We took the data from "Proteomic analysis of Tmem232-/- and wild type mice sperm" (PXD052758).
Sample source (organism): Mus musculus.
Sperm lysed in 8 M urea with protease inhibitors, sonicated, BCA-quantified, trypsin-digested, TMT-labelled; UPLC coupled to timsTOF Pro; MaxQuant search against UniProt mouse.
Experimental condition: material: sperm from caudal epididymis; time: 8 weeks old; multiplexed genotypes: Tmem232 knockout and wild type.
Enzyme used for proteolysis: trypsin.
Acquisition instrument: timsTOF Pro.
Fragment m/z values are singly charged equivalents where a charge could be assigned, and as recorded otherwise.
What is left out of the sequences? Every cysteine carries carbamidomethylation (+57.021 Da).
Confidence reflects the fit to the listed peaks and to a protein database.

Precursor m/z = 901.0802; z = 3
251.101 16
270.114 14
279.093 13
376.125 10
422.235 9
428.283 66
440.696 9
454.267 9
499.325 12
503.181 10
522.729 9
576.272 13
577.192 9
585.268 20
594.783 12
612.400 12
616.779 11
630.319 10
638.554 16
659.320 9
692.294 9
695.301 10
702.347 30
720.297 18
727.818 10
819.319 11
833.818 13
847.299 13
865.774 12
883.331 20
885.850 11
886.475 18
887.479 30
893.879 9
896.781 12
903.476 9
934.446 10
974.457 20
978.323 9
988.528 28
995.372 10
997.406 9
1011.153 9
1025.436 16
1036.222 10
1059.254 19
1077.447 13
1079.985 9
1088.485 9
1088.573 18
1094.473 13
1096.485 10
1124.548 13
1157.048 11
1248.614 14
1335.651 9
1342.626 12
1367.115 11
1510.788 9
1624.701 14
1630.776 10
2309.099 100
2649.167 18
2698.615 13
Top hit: DYNPGSM(ox)TIVSNASCTTNCLAPLAK 90%
PTMs: oxidation on M7; Chemical formula: C111H181N31O41S3; Monoisotopic mass: 2700.2193 Da; Error: -0.2 ppm; Intensity explained: 33%; Bonds covered: 10 of 24; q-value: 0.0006; Species: Mus musculus; Neutral mass: 2700.219 Da; Order taken from the database: D1-Y2, P4-V10, S11-A13, N18-C19, P22-K25
Fragment assignments:
2309.10	y(22)
428.28	y(4)
1088.57	y(10)
886.48	y(8)
251.10	a(2)
1248.61	y(11)
1077.45	b(10)-NH3
279.09	b(2)
1094.47	b(10)
612.40	y(6)
499.33	y(5)
376.13	int. TNC
659.32	y(12)-H2O++
1335.65	y(12)